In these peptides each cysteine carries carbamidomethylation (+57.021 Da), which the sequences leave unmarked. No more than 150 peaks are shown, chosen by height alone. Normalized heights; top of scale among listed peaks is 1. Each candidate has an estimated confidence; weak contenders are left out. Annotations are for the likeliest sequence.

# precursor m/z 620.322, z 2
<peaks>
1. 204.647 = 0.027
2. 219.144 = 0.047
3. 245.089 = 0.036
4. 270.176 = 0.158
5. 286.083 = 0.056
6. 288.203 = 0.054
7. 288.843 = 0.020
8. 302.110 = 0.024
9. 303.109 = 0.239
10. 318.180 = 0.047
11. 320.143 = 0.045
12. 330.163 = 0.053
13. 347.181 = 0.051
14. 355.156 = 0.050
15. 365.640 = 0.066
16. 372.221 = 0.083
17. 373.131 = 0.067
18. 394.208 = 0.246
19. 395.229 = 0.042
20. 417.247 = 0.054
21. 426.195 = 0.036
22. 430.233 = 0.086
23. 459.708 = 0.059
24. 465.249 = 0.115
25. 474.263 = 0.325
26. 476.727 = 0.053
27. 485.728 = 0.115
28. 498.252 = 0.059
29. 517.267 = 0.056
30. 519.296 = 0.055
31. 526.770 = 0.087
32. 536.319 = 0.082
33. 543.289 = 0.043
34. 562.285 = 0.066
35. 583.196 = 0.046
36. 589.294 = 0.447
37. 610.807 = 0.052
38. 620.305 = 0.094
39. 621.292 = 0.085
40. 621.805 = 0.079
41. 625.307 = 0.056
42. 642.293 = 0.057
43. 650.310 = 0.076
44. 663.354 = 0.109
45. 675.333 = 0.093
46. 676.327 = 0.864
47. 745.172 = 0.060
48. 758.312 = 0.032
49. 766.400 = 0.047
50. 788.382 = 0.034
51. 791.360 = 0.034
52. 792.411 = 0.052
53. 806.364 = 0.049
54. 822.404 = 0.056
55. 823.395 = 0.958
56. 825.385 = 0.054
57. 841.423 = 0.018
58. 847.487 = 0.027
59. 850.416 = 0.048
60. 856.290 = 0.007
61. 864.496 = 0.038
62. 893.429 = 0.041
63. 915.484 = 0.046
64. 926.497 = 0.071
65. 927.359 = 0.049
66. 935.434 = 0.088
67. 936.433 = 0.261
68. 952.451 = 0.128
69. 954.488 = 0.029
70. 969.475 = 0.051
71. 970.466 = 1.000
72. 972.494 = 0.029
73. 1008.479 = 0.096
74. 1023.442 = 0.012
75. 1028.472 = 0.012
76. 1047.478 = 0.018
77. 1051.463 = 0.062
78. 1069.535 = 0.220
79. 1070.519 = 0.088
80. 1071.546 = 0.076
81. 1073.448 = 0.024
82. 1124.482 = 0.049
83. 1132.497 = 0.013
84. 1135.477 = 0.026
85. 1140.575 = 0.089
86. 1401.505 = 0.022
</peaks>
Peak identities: [(970.466, "y8"), (823.395, "y7"), (676.327, "y6"), (589.294, "y5"), (474.263, "y4"), (1069.535, "y9"), (952.451, "y8-H2O"), (485.728, "y8²⁺"), (465.249, "int AVFF"), (1140.575, "y10"), (562.285, "y10-NH3²⁺"), (417.247, "b4"), (476.727, "y8-H2O²⁺"), (806.364, "y7-NH3"), (318.180, "int AVF")]
First choice: VAVFFSN(+0.98)TPTR (very strong)
PTMs: deamidation on N7; Formula: C57H86N14O17; Calculated mass: 1238.6295 Da; Intensity explained: 51%; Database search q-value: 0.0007; Protein: Collagen alpha-3(VI) chain (COL6A3, P12111); Position in protein: 2511-2521; Measured neutral mass: 1238.629 Da

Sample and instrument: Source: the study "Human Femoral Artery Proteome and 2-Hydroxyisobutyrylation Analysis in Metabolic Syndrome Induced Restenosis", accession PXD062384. Sample source (organism): Homo sapiens. The sample was digested using trypsin. Spectrometer: timsTOF Pro. Note that fragments of known charge are reported as if singly charged.